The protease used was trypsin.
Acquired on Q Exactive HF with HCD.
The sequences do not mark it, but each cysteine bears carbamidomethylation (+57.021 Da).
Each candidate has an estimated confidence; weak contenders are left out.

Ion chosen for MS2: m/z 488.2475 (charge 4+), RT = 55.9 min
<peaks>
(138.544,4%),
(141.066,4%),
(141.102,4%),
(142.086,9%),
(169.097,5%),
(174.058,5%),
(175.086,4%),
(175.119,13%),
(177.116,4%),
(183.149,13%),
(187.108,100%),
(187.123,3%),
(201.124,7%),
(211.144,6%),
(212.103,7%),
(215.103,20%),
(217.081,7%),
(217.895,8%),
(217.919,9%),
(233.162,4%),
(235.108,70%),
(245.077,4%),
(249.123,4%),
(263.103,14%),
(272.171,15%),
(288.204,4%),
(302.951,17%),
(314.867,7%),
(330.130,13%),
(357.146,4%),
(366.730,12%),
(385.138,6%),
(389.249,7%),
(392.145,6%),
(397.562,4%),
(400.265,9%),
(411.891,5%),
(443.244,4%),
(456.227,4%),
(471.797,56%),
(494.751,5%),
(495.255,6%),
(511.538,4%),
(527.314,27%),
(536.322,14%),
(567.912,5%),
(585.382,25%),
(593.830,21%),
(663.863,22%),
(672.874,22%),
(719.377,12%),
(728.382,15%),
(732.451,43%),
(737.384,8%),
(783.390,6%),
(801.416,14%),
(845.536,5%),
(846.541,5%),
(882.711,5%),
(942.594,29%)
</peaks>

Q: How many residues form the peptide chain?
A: Length: 17 residues.

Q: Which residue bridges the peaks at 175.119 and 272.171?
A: Measured gap 97.052 versus residue mass 97.053: a match to proline (P).

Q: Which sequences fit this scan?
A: DVDFEGTDEPIFGKKPR (prob. 99%)

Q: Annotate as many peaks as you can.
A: y1 at 175.12, internal PI-CO at 183.15, a2 at 187.11, internal PI at 211.14, b2 at 215.10, internal TD at 217.08, internal DF-CO at 235.11, internal DE at 245.08, internal DF at 263.10, y2 at 272.17, y8^3+ at 314.87, b3 at 330.13, y6^2+ at 366.73, internal DFE at 392.15, y3 at 400.27, y8^2+ at 471.80, y9-H2O^2+ at 527.31, y9^2+ at 536.32, y5 at 585.38, y10^2+ at 593.83, y12-H2O^2+ at 663.86, y12^2+ at 672.87, y13-H2O^2+ at 728.38, y6 at 732.45, y13^2+ at 737.38, y7 at 845.54, y8 at 942.59